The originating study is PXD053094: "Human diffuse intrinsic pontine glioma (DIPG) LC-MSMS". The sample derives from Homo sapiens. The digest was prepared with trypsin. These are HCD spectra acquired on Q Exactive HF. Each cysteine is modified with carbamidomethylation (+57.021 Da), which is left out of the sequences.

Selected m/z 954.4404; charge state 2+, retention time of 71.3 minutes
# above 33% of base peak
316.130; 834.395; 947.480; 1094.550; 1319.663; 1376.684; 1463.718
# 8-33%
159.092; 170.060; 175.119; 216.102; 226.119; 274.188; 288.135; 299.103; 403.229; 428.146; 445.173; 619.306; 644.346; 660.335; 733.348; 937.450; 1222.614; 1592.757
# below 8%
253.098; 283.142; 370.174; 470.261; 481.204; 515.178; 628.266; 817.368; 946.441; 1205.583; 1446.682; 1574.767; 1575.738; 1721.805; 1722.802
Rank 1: WEESGPQFITNSEEVR
Match confidence: almost certain
Modified residues: none; Elemental formula: C83H122N22O30; Precursor mass error: -1.8 ppm; Matched intensity: 86%; From protein: Mitotic spindle assembly checkpoint protein MAD2A (MAD2L1, Q13257); Measured neutral mass: 1906.866 Da
Explained peaks: 175.119 y1, 274.188 y2, 403.229 y3, 619.306 y5, 733.348 y6, 834.395 y7, 947.480 y8, 1094.550 y9, 1222.614 y10, 1319.663 y11, 660.335 y11^2, 1376.684 y12, 1463.718 y13, 1592.757 y14, 1721.805 y15, 316.130 b2, 445.173 b3, 817.368 y7-NH3, 1205.583 y10-NH3, 1446.682 y13-NH3, 1575.738 y14-NH3, 288.135 a2, 226.119 PQ internal, 283.142 GPQ internal, 370.174 SGPQ internal, 159.092 immonium W, 1722.802 y15 iso1